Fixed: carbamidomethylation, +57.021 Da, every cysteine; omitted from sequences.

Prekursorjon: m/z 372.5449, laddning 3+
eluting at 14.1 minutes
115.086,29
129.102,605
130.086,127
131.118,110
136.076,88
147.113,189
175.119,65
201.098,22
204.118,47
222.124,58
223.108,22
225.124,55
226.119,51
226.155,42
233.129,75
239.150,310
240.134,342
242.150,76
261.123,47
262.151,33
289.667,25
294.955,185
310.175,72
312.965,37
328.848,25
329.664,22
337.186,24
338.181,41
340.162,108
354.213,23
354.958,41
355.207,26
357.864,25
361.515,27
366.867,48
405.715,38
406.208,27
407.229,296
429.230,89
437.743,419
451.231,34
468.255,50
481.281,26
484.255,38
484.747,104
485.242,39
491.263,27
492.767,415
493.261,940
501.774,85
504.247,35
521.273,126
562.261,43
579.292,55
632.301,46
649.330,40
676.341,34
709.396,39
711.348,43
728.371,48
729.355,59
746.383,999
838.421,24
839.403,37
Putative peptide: LQKPQNPYK (confidence 99%)
Theoretical neutral mass: 1114.6135 Da
Share of listed intensity explained: 67%
Measured neutral mass: 1114.613 Da
Annotated peaks:
y1: 147.113
y2: 310.175
y3: 407.229
y3 2+: 204.118
y4: 521.273
y5: 649.330
y6: 746.383
y7 2+: 437.743
y8 2+: 501.774
b2: 242.150
b6: 709.396
b6 2+: 355.207
y1-H2O: 129.102
y1-NH3: 130.086
y4-NH3: 504.247
y5-NH3: 632.301
y6-NH3: 729.355
y7-NH3 2+: 429.230
y8-NH3 2+: 493.261
b2-NH3: 225.124
b5-NH3 2+: 289.667
parent-NH3 3+: 366.867
int. PQ: 226.119
int. KP: 226.155
int. PY-CO: 233.129
int. PY: 261.123
int. PQN: 340.162
int. QKP: 354.213
int. KPQN: 468.255
immonium Y: 136.076

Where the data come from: Sample details: run type: standard. The method of fragmentation was HCD. No biological sample was used; the peptides were synthesised.